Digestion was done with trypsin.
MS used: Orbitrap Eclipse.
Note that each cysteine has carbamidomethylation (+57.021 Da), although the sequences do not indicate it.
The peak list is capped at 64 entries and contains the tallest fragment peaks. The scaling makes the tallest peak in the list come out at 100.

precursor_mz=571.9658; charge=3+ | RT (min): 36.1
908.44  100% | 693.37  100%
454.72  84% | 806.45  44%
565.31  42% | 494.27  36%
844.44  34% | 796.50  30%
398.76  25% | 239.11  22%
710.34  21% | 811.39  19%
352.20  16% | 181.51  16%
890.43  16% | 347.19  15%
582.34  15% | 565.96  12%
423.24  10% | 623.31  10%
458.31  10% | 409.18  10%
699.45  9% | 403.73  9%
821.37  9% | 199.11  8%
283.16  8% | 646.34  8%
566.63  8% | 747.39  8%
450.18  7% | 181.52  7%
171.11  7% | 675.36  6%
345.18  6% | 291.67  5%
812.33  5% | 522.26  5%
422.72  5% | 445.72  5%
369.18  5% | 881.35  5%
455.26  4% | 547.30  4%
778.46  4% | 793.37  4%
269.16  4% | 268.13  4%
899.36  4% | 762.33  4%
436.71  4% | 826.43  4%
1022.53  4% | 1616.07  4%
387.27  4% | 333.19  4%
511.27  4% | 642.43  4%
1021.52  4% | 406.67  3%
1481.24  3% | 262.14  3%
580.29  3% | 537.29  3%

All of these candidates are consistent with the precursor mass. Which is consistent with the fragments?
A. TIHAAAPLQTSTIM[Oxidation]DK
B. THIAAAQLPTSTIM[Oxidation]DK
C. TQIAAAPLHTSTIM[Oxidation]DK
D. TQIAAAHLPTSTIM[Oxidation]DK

B, which is THIAAAQLPTSTIM[Oxidation]DK. b and y ions matched: 12 for A, 20 for B, 6 for C and 14 for D.

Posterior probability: 99%
What each peak is:
908.44	y8
693.37	b7
454.72	y8 2+
806.45	b8
565.31	b6
494.27	b5
844.44	y8-CH4SO
239.11	b2
710.34	y6
811.39	y7
352.20	b3
890.43	y8-H2O
347.19	b7 2+
565.96	parent-H2O 3+
423.24	b4
623.31	y5
409.18	y3
403.73	b8 2+
199.11	PT internal
283.16	b6 2+
646.34	y6-CH4SO
747.39	y7-CH4SO
171.11	PT-CO internal
675.36	b7-H2O
345.18	y3-CH4SO
522.26	y4
422.72	y8-CH4SO 2+
445.72	y8-H2O 2+
547.30	b6-H2O
778.46	a8
793.37	y7-H2O
1022.53	y9 13C
511.27	y9 2+
1021.52	y9
262.14	y2
537.29	b11-H2O 2+
Likely interfering peptide: TGGGGGGGGGGGTSPGALAVLR, charge 3, m/z 571.63; its peaks: y3 387.27, y4 458.31, y6 642.43, y7 699.45, y8 796.50